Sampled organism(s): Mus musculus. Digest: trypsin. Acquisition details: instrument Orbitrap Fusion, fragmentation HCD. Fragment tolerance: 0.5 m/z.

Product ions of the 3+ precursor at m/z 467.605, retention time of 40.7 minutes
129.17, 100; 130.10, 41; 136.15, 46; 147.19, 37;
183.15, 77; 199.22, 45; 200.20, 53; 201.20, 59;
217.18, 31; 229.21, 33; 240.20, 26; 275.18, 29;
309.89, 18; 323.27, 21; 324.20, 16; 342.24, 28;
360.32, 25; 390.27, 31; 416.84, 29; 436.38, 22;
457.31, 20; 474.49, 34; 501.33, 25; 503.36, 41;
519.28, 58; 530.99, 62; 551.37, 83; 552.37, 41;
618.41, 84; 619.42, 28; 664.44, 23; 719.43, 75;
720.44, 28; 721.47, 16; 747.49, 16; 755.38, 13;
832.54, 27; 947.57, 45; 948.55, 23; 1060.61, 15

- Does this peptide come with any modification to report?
  Modifications to report: none.

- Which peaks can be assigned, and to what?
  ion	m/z
y1	147.19
y3	390.27
y4	519.28
y5	618.41
y5^2+	309.89
y6	719.43
y6^2+	360.32
y7	832.54
y7^2+	416.84
y8	947.57
y8^2+	474.49
y9	1060.61
y9^2+	530.99
y1-H2O	129.17
y4-H2O	501.33
b3-H2O	323.27
b4-H2O	436.38
b5-H2O	551.37
b6-H2O	664.44
a2	200.20
b5-H2O 13C	552.37
y5 13C	619.42
y6 13C	720.44
y8 13C	948.55

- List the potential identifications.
  QVILDLTVEKDK (prob. 99%)

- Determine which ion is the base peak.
  The peak at m/z 129.17 belongs to y1-H2O, i.e. the last residue (K), charge 1+ after loss of water.

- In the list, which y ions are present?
  y1, y3, y4, y5, y6, y7, y8 and y9.

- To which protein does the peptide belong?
  Protein BEX4 (Bex4, Q9CWT2), residues 7 to 18.

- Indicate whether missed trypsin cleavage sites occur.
  Missed sites: 1, after K10.